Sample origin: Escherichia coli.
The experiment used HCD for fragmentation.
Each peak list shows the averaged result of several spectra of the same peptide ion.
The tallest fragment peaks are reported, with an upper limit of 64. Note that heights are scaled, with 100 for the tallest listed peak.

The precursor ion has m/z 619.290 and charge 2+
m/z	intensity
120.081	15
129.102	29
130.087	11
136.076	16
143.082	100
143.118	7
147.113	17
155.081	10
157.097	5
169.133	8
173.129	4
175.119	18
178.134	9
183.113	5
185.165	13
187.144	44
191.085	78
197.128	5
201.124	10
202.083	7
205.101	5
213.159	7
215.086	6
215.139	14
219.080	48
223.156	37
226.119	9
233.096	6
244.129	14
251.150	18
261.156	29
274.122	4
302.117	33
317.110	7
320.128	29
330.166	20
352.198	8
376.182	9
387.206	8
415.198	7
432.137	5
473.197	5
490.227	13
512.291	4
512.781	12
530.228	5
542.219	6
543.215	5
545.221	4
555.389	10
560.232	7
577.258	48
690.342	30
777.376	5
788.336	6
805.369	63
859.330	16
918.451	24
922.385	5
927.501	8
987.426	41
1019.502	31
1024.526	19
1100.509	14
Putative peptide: SMTLDISNDNK [almost certain]
Modified residues: none
Theoretical neutral mass: 1236.5656 Da
Intensity explained: 60%
Bond coverage: 9 of 10
Order not fixed by the main ion series: S1-M2
Assignments: y1-H2O (129.102); y1-NH3 (130.087); y1 (147.113); IS-CO internal (173.129); IS-H2O internal (183.113); TL-CO internal (187.144); a2 (191.085); TL-H2O internal (197.128); IS internal (201.124); SN internal (202.083); MT-CO internal (205.101); MT-H2O internal (215.086); TL internal (215.139); b2 (219.080); MT internal (233.096); y2-NH3 (244.129); y2 (261.156); b3-H2O (302.117); SND internal (317.110); b3 (320.128); TLD internal (330.166); y3 (376.182); b4-H2O (415.198); y4-NH3 (473.197); y4 (490.227); b5-H2O (530.228); y5-NH3 (560.232); y5 (577.258); y6 (690.342); y7-NH3 (788.336); y7 (805.369); y8 (918.451); y9 (1019.502)